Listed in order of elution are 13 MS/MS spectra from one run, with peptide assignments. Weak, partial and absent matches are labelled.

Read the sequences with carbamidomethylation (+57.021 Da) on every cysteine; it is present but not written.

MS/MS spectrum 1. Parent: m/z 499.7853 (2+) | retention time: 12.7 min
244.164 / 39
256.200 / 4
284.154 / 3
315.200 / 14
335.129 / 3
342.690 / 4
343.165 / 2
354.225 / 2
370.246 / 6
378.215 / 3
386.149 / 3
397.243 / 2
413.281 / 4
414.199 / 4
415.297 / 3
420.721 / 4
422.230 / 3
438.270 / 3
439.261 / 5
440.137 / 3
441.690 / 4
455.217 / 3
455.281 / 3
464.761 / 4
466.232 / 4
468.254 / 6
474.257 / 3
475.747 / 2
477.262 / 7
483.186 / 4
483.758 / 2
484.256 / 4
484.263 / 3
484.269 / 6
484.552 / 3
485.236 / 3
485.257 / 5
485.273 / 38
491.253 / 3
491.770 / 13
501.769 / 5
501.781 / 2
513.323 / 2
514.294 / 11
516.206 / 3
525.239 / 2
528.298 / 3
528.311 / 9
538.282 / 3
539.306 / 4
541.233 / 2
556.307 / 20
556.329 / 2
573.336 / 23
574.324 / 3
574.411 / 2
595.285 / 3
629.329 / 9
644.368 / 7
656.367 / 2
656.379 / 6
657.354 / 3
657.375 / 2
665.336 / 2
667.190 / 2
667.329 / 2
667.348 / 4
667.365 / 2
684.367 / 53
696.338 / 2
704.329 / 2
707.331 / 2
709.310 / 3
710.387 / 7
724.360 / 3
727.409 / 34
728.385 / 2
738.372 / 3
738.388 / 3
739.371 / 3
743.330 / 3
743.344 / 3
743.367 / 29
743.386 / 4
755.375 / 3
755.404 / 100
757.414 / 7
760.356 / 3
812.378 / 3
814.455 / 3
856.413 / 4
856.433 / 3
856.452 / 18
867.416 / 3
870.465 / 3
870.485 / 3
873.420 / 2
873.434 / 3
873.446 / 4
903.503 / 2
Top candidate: K[Methyl]LNDAQAPK
Posterior probability: 90%
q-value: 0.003
Protein match: Immunoglobulin G-binding protein A (spa, P38507)
Observed mass: 997.556 Da
Identified fragments: 755.40: b7; 684.37: b6; 244.16: y2; 485.27: b4; 727.41: a7; 743.37: y7; 556.31: b5; 856.45: y8; 315.20: y3; 514.29: y5; 629.33: y6; 528.31: a5; 468.25: b4-17; 370.25: b3; 342.69: b6^2; 667.35: b6-17; 414.20: int LNDA; 256.20: b2; 738.37: b7-17; 656.37: a6

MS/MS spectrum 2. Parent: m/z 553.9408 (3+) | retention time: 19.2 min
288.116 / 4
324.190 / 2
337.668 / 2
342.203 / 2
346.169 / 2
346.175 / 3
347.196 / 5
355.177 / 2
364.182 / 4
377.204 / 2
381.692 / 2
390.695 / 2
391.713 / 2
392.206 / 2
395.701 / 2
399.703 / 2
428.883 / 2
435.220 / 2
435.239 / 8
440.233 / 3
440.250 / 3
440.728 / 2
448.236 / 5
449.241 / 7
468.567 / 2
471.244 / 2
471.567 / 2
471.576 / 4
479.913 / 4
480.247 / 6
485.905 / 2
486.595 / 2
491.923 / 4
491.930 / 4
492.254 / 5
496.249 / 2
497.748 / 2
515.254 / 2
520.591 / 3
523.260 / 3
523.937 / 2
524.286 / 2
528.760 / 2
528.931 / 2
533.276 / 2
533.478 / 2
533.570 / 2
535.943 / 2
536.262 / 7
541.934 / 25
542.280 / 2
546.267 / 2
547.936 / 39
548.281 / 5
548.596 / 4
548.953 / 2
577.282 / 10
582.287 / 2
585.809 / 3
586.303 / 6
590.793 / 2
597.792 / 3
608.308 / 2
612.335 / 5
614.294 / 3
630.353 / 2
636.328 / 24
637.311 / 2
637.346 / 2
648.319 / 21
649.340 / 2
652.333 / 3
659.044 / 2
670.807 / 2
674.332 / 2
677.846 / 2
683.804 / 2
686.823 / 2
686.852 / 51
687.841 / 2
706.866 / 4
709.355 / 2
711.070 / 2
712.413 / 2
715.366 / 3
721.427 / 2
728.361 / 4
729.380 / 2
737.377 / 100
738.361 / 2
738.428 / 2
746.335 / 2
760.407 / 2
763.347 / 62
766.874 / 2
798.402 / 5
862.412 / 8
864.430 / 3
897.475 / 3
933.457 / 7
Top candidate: unidentified
Observed mass: 1658.801 Da

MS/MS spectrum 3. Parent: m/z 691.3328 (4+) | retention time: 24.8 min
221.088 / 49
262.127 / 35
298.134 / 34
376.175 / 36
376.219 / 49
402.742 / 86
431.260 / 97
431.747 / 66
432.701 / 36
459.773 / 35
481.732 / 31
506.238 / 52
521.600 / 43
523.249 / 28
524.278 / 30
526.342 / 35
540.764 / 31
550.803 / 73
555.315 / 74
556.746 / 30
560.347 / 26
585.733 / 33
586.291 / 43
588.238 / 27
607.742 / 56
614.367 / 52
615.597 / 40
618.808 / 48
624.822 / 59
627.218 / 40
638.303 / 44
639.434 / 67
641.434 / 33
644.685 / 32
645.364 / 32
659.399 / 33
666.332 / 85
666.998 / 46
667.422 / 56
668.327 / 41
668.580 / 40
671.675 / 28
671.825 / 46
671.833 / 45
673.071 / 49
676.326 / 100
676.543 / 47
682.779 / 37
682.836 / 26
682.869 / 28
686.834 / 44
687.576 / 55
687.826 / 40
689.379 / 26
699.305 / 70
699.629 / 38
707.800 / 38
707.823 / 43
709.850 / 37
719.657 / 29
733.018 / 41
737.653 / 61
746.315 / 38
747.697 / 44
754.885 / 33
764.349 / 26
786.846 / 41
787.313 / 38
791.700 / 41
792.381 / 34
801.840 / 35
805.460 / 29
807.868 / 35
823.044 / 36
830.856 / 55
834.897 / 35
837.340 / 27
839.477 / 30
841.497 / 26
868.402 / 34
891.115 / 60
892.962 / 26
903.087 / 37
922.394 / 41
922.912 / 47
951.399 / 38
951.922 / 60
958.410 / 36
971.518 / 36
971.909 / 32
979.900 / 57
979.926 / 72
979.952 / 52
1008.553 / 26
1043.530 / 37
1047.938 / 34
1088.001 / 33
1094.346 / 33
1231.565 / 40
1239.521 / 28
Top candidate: unassigned
Observed mass: 2761.302 Da

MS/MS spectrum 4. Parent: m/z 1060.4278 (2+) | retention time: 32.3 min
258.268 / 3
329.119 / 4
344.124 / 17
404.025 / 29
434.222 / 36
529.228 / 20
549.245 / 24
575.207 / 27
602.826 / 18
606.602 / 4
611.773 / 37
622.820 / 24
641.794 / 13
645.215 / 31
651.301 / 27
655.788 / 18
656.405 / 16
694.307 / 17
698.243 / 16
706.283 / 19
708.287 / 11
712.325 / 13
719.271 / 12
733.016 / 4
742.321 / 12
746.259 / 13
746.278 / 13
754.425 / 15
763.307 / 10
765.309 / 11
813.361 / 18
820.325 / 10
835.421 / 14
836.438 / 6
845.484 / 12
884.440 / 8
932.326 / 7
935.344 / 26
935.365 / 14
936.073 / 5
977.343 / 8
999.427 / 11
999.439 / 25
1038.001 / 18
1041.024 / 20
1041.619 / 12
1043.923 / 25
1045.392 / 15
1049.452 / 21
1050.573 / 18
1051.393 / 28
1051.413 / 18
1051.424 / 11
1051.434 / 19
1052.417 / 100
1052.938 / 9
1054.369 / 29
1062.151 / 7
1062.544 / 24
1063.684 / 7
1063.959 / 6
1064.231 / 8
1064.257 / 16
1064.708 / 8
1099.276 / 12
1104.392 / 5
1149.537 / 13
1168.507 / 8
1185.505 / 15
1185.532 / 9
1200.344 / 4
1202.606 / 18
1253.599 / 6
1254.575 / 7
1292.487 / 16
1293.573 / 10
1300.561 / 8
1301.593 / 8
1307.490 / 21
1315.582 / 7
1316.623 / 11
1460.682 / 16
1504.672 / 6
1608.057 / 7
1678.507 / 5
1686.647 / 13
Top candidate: QYANDNGGDGEWTYDDATK
Posterior probability: 75%
Observed mass: 2118.841 Da
Identified fragments: 434.22: y4; 575.21: b5-17; 935.34: b9; 999.44: y8; 549.25: y5; 1307.49: b12; 706.28: b6; 813.36: y7; 694.31: y6-18; 1185.51: y10; 712.33: y6; 1686.65: b15; 746.28: b7-17; 1051.42: prec-18^2; 820.33: b8; 763.31: b7; 1104.39: b11-17

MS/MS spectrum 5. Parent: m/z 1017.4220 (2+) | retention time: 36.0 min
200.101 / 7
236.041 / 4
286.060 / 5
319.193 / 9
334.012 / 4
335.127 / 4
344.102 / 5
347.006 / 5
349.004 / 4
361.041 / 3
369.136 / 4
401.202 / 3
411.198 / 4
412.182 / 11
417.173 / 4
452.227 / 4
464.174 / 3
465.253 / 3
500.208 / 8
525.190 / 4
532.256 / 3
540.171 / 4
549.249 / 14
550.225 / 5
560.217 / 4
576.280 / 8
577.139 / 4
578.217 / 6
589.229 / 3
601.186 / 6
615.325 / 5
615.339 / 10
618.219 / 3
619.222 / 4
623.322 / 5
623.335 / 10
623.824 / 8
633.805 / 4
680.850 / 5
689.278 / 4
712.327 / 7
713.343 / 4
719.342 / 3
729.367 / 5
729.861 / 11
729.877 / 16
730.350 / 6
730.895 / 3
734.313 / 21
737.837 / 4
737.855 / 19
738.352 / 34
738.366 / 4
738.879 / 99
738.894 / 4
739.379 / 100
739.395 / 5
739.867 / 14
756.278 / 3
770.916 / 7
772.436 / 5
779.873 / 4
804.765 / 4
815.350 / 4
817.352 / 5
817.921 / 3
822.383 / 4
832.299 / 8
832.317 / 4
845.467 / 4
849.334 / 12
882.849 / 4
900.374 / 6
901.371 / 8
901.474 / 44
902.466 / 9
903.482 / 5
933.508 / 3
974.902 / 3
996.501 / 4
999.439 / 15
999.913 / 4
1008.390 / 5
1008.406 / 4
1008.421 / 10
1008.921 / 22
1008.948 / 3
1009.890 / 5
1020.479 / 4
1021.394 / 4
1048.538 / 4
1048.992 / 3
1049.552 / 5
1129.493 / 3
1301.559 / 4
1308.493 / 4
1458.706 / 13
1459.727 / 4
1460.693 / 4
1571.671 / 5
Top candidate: YANDNGVDGEWTYDDATK
Posterior probability: 99%
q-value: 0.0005
Protein match: Immunoglobulin G-binding protein G (spg, P06654)
Observed mass: 2032.829 Da
Identified fragments: 1008.92: prec-17^2; 734.31: b7; 999.44: y8; 549.25: y5; 849.33: b8; 1008.42: prec-18^2; 319.19: y3; 712.33: y6; 900.37: y16^2; 578.22: b5; 550.23: a5; 832.32: b8-17; 560.22: b5-18; 464.17: b4; 618.22: b6-17

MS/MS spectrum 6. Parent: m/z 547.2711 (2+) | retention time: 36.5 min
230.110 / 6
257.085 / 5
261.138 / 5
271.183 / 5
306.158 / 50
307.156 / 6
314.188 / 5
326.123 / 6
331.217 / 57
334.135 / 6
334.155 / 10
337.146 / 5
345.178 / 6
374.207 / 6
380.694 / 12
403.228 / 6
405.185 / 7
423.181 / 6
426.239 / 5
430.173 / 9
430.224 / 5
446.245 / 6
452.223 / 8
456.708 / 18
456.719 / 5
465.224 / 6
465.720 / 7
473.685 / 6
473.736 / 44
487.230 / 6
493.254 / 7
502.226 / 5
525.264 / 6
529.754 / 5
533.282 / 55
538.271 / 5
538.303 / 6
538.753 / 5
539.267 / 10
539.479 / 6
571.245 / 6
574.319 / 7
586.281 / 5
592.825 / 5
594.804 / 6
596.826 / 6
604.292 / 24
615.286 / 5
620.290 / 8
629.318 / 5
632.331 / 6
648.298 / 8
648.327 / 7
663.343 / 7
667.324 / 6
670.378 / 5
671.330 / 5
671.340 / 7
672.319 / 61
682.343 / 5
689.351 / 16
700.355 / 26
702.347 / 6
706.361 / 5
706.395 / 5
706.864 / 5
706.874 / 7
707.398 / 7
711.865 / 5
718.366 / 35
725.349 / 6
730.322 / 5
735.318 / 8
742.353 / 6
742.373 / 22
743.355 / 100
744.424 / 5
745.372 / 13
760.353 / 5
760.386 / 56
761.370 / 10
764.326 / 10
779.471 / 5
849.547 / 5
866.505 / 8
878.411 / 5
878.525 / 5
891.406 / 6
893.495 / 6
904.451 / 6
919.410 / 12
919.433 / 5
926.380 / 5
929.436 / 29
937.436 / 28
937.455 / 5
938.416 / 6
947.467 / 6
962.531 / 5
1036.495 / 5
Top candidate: FWAGWDRR
Posterior probability: 99%
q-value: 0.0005
Observed mass: 1092.528 Da
Identified fragments: 743.36: y6-17; 672.32: y5-17; 331.22: y2; 760.39: y6; 306.16: a2; 473.74: y7^2; 929.44: y7-17; 742.37: y6-18; 689.35: y5; 919.41: b7; 380.69: y6^2; 334.16: b2; 430.17: int AGWD; 648.30: b5; 405.19: b3; 671.34: y5-18; 446.25: y3; 345.18: y5^2; 465.22: y7-17^2; 632.33: y4; 314.19: y2-17; 538.75: prec-17^2; 538.27: prec-18^2

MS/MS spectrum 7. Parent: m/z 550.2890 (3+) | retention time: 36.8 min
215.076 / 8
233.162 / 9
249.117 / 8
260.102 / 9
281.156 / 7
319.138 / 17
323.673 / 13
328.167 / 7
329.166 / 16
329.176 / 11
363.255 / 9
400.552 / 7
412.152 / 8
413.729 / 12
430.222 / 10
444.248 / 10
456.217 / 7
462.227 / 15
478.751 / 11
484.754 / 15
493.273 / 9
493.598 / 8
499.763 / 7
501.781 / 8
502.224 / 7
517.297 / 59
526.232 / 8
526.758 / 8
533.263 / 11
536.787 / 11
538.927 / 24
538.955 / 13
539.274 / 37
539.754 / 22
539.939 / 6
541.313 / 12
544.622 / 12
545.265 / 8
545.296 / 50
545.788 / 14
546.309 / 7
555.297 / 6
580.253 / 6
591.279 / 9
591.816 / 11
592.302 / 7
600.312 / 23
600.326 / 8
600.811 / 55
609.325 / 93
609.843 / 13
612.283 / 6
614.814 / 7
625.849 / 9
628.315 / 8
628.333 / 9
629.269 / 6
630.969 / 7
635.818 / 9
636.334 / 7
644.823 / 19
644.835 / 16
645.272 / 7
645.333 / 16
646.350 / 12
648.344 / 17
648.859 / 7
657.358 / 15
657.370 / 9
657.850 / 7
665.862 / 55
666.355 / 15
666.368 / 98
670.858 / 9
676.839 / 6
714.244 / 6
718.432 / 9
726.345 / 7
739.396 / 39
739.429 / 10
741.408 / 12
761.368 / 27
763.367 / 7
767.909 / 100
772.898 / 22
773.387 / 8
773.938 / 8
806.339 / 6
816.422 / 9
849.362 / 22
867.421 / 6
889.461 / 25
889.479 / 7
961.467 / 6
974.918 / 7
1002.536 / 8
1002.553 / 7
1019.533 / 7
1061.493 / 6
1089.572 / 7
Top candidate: not identified
Observed mass: 1647.845 Da

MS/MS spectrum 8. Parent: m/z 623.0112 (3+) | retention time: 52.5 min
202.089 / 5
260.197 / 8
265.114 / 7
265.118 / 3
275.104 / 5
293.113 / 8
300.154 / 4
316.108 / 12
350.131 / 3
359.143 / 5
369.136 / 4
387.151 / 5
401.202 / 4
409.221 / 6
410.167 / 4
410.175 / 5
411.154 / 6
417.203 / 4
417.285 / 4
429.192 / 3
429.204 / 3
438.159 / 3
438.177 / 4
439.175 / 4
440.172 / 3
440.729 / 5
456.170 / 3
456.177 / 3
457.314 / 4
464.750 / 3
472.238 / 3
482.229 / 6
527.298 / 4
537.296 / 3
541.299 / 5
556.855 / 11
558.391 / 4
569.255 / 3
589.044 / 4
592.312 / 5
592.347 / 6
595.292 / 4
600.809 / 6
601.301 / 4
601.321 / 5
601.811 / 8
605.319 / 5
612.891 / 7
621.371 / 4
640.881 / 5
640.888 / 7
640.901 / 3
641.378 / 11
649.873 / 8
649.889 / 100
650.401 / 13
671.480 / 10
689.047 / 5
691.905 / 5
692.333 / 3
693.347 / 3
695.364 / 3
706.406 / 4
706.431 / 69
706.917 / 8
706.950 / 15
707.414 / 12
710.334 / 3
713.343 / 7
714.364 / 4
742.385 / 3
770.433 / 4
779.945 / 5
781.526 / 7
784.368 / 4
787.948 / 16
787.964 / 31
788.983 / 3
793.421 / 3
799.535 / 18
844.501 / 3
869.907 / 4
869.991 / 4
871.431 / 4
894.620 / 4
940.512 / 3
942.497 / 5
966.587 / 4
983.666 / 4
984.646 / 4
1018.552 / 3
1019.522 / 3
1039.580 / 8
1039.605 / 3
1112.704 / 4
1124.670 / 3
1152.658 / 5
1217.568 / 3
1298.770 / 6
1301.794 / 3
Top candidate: EYYIGEEALQLK[Methyl]GVLK
Posterior probability: 85%
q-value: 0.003
Protein match: Actin, cytoplasmic 2 (NEF87_003313, A0ABY6HUK8)
Observed mass: 1866.012 Da
Identified fragments: 649.89: y12^2; 706.43: y13^2; 787.96: y14^2; 799.54: y7; 556.86: y10^2; 641.38: y12-17^2; 671.48: y6; 293.11: b2; 260.20: y2; 1298.77: y12; 275.10: b2-18; 387.15: int GEEA; 640.88: y12-18^2; 1112.70: y10; 558.39: y5; 983.67: y9; 621.37: y11^2; 300.15: int IGE; 569.26: b4; 438.16: b3-18; 265.12: a2; 456.18: b3

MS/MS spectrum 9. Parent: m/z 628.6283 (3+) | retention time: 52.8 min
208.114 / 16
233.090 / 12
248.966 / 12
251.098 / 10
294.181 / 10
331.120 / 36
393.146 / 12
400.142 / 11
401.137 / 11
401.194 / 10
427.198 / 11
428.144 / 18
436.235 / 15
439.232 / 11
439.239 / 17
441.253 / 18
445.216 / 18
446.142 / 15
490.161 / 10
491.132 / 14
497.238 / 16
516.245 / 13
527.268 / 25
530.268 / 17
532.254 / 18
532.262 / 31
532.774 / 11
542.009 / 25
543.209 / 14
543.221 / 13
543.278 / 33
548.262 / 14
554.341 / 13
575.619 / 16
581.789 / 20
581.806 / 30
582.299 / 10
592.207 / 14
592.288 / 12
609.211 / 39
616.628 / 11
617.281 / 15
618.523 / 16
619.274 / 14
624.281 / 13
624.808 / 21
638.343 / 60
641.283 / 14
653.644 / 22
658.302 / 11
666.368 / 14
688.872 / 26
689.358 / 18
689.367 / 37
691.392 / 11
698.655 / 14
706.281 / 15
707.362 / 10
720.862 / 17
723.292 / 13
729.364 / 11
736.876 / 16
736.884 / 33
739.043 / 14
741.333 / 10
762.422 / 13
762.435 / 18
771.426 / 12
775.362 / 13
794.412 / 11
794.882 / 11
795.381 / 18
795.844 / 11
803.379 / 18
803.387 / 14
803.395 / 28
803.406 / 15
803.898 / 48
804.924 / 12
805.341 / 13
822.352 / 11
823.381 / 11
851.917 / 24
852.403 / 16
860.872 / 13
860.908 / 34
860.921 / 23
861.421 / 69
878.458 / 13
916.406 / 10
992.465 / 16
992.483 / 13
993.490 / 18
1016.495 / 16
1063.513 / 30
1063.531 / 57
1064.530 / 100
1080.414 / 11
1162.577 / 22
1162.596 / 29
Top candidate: YDNN[Deamidated]TLVADDAHLFFK
Posterior probability: 60%
Runners-up: YDN[Deamidated]NTLVADDAHLFFK - 25%
Protein match: SCP2 domain-containing protein (NEF87_001315, A0ABY6HND2)
Observed mass: 1882.863 Da
Identified fragments, taking the likeliest candidate: 638.34: y11^2; 803.90: y14^2 M+1; 609.21: b5; 860.91: y15^2; 532.26: y9^2; 581.81: y10^2; 1063.51: y9; 1162.60: y10; 803.40: y14^2; 688.87: y12^2; 851.92: y15-18^2; 762.44: y6; 441.25: y3; 795.38: y14-17^2 M+1; 852.40: y15-17^2; 491.13: b4-17; 992.48: y8; 860.87: b15-17^2; 554.34: y4; 393.15: b3; 439.23: y7^2; 795.84: b14^2; 794.88: y14-17^2; 691.39: y5; 251.10: a2; 294.18: y2; 490.16: b4-18

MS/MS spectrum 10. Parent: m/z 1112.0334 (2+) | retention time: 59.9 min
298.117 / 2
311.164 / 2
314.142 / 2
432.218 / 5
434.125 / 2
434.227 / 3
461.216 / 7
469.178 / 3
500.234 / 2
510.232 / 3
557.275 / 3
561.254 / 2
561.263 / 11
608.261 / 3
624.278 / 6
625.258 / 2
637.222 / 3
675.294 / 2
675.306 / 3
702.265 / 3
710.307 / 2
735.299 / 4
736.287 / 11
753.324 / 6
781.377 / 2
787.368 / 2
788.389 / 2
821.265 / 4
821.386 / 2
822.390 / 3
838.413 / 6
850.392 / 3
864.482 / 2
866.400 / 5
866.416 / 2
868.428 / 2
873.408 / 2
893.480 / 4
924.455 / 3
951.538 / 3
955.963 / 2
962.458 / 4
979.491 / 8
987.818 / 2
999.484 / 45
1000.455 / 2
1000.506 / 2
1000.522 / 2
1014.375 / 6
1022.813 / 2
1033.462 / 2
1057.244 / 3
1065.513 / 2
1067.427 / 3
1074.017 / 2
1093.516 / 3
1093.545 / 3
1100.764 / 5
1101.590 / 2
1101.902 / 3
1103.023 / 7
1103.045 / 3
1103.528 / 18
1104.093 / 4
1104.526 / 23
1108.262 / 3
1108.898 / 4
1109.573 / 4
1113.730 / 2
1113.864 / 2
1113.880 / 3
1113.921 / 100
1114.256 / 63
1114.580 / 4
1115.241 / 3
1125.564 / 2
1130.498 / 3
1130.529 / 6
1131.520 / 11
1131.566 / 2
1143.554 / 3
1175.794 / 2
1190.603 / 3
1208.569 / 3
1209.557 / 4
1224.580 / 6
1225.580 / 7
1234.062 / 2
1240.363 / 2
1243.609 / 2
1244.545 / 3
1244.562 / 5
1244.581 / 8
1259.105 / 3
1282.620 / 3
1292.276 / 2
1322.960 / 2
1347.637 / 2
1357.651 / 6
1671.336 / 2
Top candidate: QNAFYEILNMPNLNEEQR
Posterior probability: 99%
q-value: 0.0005
Protein match: Immunoglobulin G-binding protein A (spa, P38507)
Observed mass: 2222.052 Da
Identified fragments: 999.48: y8; 1103.53: prec-17^2; 561.26: y4; 736.29: b6-17; 979.49: b8; 461.22: b4; 1225.58: b10 M+1; 1103.02: prec-18^2; 1224.58: b10; 838.41: a7; 1357.65: y11; 1130.53: y9; 753.32: b6; 624.28: b5; 1244.56: y10; 432.22: y3; 866.40: b7; 962.46: b8-17; 735.30: b6-18; 1093.55: b9; 675.31: y5; 314.14: b3; 873.41: y14-17^2; 788.39: y6

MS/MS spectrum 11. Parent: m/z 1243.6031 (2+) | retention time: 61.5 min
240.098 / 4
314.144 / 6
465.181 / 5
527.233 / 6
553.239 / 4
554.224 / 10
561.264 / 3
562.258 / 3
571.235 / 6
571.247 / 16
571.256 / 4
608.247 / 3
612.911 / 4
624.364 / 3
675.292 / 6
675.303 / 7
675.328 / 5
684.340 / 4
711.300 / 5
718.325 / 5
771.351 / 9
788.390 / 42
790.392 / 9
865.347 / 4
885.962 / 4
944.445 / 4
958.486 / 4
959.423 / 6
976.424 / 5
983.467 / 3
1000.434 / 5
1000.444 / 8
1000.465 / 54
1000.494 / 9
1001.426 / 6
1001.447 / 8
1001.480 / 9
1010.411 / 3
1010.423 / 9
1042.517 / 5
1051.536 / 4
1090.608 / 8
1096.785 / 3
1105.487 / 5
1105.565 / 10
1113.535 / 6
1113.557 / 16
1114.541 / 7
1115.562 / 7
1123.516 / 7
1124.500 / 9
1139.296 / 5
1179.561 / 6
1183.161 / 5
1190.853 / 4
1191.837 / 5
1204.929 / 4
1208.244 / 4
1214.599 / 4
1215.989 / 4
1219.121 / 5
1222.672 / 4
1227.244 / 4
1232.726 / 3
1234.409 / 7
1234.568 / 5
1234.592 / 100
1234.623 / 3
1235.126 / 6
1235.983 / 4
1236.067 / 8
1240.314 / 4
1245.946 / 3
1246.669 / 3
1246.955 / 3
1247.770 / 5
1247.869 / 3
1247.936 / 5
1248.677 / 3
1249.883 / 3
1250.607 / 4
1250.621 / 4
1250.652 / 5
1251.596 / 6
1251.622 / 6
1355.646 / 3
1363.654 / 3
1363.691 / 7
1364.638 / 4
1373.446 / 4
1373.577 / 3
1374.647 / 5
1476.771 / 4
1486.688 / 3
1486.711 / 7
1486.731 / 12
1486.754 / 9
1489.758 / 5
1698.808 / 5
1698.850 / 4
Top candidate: EQQNAFYEILHLPN[Deamidated]LNEEQR
Posterior probability: 99%
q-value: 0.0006
Protein match: Immunoglobulin G-binding protein A (spa, P38507)
Observed mass: 2485.192 Da
Identified fragments: 1234.59: prec-18^2; 1000.47: y8; 788.39: y6; 1113.56: y9; 571.25: b5; 1486.73: b12; 554.22: b5-17; 1010.42: b8; 771.35: y6-17; 1123.52: b9; 1363.69: y11; 675.30: y5; 314.14: int QNA; 718.33: b6; 1105.49: b9-18; 1698.81: b14; 1042.52: y17-17^2; 240.10: b2-18; 1250.61: y10; 1476.77: y12; 958.49: y15^2; 553.24: b5-18; 1355.65: b11-18; 561.26: y4

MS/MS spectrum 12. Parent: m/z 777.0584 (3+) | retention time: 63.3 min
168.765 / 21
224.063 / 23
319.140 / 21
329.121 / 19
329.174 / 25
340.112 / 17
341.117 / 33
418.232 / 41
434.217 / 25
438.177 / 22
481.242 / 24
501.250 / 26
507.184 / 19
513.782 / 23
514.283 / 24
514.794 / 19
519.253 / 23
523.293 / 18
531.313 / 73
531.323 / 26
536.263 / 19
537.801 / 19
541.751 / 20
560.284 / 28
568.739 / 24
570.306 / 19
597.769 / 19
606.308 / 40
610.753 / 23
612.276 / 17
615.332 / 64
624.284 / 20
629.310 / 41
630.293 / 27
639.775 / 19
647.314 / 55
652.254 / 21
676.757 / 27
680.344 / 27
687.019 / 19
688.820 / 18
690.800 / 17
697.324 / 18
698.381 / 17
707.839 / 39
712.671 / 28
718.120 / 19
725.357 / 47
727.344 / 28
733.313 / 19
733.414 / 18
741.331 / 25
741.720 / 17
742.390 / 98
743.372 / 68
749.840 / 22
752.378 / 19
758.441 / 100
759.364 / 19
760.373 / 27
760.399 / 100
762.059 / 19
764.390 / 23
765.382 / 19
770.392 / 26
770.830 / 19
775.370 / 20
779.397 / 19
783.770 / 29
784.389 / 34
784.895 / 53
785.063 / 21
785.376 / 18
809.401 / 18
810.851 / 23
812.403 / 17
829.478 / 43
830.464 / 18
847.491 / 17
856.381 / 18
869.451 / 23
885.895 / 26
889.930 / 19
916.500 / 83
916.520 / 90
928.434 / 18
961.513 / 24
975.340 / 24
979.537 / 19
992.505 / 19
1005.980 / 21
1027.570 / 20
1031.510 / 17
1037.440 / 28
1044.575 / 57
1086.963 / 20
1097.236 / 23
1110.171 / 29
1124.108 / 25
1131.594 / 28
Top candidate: unknown
Observed mass: 2328.153 Da

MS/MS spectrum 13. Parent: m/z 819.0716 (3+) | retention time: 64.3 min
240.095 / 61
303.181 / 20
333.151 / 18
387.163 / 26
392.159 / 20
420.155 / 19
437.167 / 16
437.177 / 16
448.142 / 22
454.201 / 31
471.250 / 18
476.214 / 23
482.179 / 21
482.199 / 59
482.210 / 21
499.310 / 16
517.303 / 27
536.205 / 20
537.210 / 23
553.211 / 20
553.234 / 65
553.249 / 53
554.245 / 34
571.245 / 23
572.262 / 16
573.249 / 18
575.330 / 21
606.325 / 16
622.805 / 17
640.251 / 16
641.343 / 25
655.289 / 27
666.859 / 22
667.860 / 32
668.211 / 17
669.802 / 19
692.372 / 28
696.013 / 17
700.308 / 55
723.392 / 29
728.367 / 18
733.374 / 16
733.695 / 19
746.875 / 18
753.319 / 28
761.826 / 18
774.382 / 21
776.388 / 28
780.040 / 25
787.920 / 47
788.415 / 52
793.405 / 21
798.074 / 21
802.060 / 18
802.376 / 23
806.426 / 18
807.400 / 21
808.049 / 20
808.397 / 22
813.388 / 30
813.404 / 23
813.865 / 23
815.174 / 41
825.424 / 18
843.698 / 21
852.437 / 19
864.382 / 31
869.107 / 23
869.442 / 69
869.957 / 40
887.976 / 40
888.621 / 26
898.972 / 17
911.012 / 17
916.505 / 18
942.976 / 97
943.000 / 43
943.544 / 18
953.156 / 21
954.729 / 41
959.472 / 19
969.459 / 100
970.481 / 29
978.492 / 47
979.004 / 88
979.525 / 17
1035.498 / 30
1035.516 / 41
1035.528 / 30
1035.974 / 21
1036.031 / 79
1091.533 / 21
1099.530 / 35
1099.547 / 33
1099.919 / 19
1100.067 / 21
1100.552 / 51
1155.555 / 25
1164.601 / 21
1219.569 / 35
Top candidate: EQQNAFYEILHLPN[Ammonia-loss]LTEEQR
Posterior probability: 60%
Runners-up: EQQNAFYEILHLPNLTEEQ[Ammonia-loss]R - 10%
Observed mass: 2454.193 Da
Identified fragments, taking the likeliest candidate: 969.46: y8; 942.98: y15^2; 869.44: y14^2; 553.23: b5-18; 240.10: b2-18; 482.20: b4-18; 700.31: b6-18; 788.42: y13^2 M+1; 787.92: y13^2; 978.49: y16^2; 1035.52: y17^2; 1219.57: b10-17; 1099.55: y18^2; 813.39: prec-17^3; 723.39: y12^2; 571.25: b5; 666.86: y11^2; 303.18: y2

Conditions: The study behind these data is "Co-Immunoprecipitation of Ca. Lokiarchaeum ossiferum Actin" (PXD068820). Material from Candidatus Lokiarchaeum ossiferum was analysed. Sample details: material: formaldehyde-crosslinked cell lysate; treatment: anti-Lokiactin antibody pull-down; extract: immunoprecipitation, on-bead digest. Peptides were generated by digestion with trypsin. Acquisition was done on timsTOF HT.